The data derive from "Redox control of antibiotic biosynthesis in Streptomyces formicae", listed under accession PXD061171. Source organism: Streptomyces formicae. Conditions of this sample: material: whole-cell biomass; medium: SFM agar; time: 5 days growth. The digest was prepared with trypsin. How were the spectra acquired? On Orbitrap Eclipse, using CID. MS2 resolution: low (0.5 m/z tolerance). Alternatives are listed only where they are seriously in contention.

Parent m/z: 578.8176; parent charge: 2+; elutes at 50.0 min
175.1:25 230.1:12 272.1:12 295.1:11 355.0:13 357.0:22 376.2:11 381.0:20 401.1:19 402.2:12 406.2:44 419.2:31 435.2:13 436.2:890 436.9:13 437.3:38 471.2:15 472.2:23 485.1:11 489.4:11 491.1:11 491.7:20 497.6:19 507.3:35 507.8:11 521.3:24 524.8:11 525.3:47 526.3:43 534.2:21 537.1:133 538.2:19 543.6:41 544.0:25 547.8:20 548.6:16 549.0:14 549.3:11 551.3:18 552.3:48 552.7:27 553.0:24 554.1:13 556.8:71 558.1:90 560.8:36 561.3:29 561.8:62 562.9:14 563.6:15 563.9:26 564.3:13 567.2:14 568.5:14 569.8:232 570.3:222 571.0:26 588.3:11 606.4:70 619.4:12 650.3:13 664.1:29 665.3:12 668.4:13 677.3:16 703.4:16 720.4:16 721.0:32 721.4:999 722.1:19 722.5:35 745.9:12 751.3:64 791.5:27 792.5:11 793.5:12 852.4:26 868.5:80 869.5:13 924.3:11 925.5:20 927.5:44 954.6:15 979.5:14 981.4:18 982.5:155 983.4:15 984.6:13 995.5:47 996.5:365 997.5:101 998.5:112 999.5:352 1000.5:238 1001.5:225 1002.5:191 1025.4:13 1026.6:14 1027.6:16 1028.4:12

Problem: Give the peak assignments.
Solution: 175.1 = y_1, 436.2 = y_3, 751.3 = y_6, 406.2 = b_1, 507.3 = b_2, 606.4 = b_3, 721.4 = b_4, 868.5 = b_5, 982.5 = b_6, 419.2 = y_3-17, 534.2 = y_4-17, 569.8 = parent-18(2+), 869.5 = b_5 M+1, 983.4 = b_6 M+1

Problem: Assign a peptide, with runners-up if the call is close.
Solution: (+304.21)-TTVDFNR - 99%

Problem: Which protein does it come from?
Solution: DUF1684 domain-containing protein (KY5_1626c, A0A291Q5C2), residues 238 to 244.

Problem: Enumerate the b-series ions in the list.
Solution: b1, b2, b3, b4, b5 and b6.

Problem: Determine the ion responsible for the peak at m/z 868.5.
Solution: Ion: b_5. m/z: 868.5. Corresponds to the first 5 residues (TTVDF), charge 1+.